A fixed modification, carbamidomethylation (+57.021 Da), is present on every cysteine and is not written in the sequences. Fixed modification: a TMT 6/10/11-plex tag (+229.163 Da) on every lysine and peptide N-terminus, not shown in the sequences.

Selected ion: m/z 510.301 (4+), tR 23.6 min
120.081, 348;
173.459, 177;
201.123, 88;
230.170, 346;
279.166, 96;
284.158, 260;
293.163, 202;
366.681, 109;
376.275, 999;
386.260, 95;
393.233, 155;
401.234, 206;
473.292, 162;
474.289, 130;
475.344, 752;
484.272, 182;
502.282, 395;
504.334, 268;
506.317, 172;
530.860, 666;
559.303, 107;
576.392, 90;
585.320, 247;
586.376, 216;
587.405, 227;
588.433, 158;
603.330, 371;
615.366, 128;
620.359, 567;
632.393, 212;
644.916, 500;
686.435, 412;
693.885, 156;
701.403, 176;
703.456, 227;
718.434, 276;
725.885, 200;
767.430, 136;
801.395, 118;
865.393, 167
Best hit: GNTTM[Oxidation]DIKDLVK
Estimated confidence: 99%
Competing matches: none
Modified residues: oxidation on M5
Calculated mass: 2037.1749 Da
Explained intensity: 68%
Bonds covered: 10 of 11
Protein: Calcium-binding tyrosine phosphorylation-regulated protein (CABYR, O75952)
Residues: 49-60
Species: Homo sapiens
Order taken from the database: G1-N2
Annotation: whole tag 230.170; y1 376.275; b2 401.234; internal KD 473.292; a3 474.289; y2 475.344; b3-H2O 484.272; b3 502.282; y5++ 530.860; b4-H2O 585.320; internal DIK 586.376; y6++ 587.405; y3 588.433; b4 603.330; y7++ 644.916; y4-NH3 686.435; internal DIKD 701.403; y4 703.456; y8++ 718.434; b9++ 725.885; b6-CH4SO 801.395; b6 865.393

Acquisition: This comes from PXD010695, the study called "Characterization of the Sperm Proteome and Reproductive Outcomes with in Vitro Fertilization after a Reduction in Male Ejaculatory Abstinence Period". The material is from Homo sapiens. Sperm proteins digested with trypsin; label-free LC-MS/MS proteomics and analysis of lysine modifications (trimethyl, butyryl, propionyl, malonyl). Conditions of this sample: material: sperm from semen; clinical group: normal. Protease for the digest: trypsin. Setup: Orbitrap Fusion, HCD.